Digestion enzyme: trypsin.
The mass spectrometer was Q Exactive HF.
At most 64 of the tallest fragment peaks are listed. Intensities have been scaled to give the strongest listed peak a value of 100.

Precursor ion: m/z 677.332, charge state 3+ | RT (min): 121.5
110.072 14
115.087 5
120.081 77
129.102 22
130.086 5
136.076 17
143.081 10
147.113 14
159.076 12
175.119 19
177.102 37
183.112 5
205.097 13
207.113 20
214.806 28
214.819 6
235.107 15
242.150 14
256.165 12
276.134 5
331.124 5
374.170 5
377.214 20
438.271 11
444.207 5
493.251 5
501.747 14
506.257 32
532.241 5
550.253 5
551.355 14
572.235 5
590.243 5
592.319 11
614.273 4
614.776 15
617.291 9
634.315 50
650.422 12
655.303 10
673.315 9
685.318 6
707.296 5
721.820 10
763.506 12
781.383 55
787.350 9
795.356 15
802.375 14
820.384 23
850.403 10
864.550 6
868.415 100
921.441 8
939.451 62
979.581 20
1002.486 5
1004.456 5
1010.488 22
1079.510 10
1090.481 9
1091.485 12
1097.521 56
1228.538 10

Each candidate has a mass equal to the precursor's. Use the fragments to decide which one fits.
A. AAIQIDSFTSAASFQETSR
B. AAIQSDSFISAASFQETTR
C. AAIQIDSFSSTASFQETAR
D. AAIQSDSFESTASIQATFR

B. Matches among the b and y ions: 3 for A, 13 for B, 5 for C and 5 for D.

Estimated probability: 99%
Identified fragments:
m/z 115.087: a_2
m/z 120.081: imm. F
m/z 143.081: b_2
m/z 159.076: int(SA)
m/z 175.119: y_1
m/z 207.113: int(SF-CO)
m/z 235.107: int(SF)
m/z 242.150: int(IQ)
m/z 256.165: b_3
m/z 276.134: int(FQ)
m/z 331.124: int(QSD)
m/z 377.214: y_3
m/z 444.207: int(IQSD)
m/z 506.257: y_4
m/z 617.291: y_5-NH3
m/z 634.315: y_5
m/z 655.303: b_7-H2O
m/z 673.315: b_7
m/z 781.383: y_6
m/z 802.375: b_8-H2O
m/z 820.384: b_8
m/z 850.403: y_7-H2O
m/z 868.415: y_7
m/z 921.441: y_8-H2O
m/z 939.451: y_8
m/z 1002.486: b_10-H2O
m/z 1010.488: y_9
m/z 1079.510: y_10-H2O
m/z 1097.521: y_10